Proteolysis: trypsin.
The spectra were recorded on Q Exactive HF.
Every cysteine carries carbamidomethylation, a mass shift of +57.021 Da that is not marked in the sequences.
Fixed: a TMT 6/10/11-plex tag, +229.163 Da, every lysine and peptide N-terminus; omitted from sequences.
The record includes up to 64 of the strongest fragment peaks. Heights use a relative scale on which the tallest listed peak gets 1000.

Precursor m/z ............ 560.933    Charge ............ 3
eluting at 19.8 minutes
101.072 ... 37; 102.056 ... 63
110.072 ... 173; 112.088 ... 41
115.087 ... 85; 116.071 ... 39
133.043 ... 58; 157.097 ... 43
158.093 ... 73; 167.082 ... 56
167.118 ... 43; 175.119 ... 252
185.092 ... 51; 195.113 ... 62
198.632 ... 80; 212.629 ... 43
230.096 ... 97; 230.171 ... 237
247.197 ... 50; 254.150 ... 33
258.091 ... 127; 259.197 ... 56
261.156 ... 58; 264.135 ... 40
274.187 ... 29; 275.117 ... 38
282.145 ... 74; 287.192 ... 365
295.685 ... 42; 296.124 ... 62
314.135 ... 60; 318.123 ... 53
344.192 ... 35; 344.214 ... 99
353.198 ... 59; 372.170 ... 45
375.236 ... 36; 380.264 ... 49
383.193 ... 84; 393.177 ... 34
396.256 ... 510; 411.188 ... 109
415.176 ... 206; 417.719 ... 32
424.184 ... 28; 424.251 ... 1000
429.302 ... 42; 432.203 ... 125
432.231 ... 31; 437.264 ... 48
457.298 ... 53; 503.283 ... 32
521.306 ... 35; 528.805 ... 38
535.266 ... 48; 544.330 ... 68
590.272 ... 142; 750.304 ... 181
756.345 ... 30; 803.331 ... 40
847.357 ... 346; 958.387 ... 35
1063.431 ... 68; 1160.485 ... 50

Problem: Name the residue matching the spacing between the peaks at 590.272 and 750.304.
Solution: The difference is 160.032, which corresponds to cysteine (C) with carbamidomethylation, residue mass 160.031.

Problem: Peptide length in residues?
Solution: 13 amino acid residues.

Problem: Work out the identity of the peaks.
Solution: b2 (424.251), a2 (396.256), b1 (287.192), y7 (847.357), y1 (175.119), intact tag (230.171), y3-NH3 (415.176), y6 (750.304), imm. H (110.072), y5 (590.272), PC internal (258.091), y3 (432.203), PPSE internal (411.188), PC-CO internal (230.096), PPS internal (282.145), y1-NH3 (158.093), y9 (1063.431), imm. E (102.056), PSE-H2O internal (296.124), PP internal (195.113), PSE internal (314.135), b5++ (353.198), imm. C(cam) (133.043), b3++ (261.156), PS-H2O internal (167.082), a1 (259.197), y2-NH3 (318.123), PS internal (185.092), y10 (1160.485), PS-CO internal (157.097), PP-CO internal (167.118), b2++ (212.629), imm. R-NH3 (112.088), PPS-H2O internal (264.135), b5-H2O++ (344.192), b3 (521.306), y8-H2O (958.387), b6++ (417.719), y7++ (424.184)

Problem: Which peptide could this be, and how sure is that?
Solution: GHPPSEPCGTPCR [99%]

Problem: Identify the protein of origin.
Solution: Sphingomyelin phosphodiesterase (Smpd1, Q04519), residues 575 to 587.

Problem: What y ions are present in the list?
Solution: y1, y3, y5, y6, y7, y9 and y10.

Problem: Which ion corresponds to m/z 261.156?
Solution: The peak at m/z 261.156 belongs to b3++, i.e. the first 3 residues (GHP), charge 2+.